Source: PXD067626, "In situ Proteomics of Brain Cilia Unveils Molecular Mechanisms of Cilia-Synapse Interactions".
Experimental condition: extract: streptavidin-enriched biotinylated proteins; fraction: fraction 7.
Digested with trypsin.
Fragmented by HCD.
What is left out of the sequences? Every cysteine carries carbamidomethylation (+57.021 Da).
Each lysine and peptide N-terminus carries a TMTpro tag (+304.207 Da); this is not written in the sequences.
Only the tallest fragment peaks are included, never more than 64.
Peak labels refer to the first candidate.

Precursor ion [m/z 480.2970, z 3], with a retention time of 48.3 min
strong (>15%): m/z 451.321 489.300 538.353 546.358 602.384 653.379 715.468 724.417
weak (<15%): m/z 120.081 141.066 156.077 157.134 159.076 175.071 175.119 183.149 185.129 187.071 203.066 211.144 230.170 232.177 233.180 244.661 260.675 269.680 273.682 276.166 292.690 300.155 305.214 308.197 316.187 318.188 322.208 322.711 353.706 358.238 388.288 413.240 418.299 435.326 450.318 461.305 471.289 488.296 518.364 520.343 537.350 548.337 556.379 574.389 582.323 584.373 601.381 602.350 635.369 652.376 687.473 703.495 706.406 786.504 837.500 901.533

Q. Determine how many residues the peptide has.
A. Length: 8 residues.

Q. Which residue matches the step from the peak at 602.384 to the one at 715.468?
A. gap=113.084; residue=leucine or isoleucine (L/I); residue mass=113.084

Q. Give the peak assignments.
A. y1 451.321, y2 538.353, y2²⁺ 269.680, y3 653.379, y4 724.417, y5 837.500, b2 489.300, b3 602.384, b4 715.468, b5 786.504, b6 901.533, y2-H2O 520.343, y2-H2O²⁺ 260.675, y3-H2O 635.369, y3-H2O²⁺ 318.188, y4-H2O 706.406, y4-H2O²⁺ 353.706, b2-H2O 471.289, b3-H2O 584.373, a2 461.305, a3 574.389, a4 687.473, LA-CO internal 157.134, AD-CO internal 159.076, DS-CO internal 175.071, LA internal 185.129, AD internal 187.071, DS internal 203.066, LAD internal 300.155, LLAD internal 413.240, tag ion 305.214

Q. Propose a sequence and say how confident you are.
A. PSLLADSK
Match confidence: secure, 99%